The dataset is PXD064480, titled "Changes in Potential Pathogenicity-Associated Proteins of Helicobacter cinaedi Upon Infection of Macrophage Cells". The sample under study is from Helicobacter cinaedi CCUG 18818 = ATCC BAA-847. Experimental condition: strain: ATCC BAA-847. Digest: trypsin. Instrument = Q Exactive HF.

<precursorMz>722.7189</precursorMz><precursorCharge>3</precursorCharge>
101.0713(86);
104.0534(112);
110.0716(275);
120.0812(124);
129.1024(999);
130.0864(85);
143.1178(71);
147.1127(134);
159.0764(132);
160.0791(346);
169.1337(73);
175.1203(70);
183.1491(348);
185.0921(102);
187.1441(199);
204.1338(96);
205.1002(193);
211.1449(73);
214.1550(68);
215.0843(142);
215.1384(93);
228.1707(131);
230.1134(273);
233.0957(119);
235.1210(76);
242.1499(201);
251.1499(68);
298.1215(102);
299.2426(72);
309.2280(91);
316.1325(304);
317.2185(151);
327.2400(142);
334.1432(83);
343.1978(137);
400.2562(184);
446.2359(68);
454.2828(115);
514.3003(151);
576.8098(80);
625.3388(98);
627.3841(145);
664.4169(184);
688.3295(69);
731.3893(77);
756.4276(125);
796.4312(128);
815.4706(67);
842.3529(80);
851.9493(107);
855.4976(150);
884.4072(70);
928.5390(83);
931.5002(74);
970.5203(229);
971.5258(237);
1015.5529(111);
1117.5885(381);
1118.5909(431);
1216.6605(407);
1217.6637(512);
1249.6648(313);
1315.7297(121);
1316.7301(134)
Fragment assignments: 147.11 [y1 +K] | 204.13 [y2 +G] | 317.22 [y3 +I] | 454.28 [y4 +H] | 664.42 [y6 +PI] | 928.54 [y8 +TY] | 1015.55 [y9 +S] | 576.81 [y10++ +H] | 1249.66 [y11 +P] | 625.34 [y11++] | 796.43 [y14++ +IQT] | 233.10 [b2 +MT] | 334.14 [b3 +T] | 129.10 [y1-H2O] | 130.09 [y1-NH3] | 731.39 [y13-NH3++] | 851.95 [y15-NH3++] | 215.08 [b2-H2O] | 316.13 [b3-H2O] | 205.10 [a2] | 343.20 [int TLQ] | 101.07 [imm. Q] | 104.05 [imm. M] | 110.07 [imm. H]
Sequences that fit:
  MTTLQIQTPHSTYPIHIGK, very high
Chemical formula: C97H156N26O28S | Calculated monoisotopic mass: 2165.1303 Da | Backbone bonds with an ion: 12 of 18 | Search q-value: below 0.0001 | Taxon: Helicobacter cinaedi | Observed mass: 2165.135 Da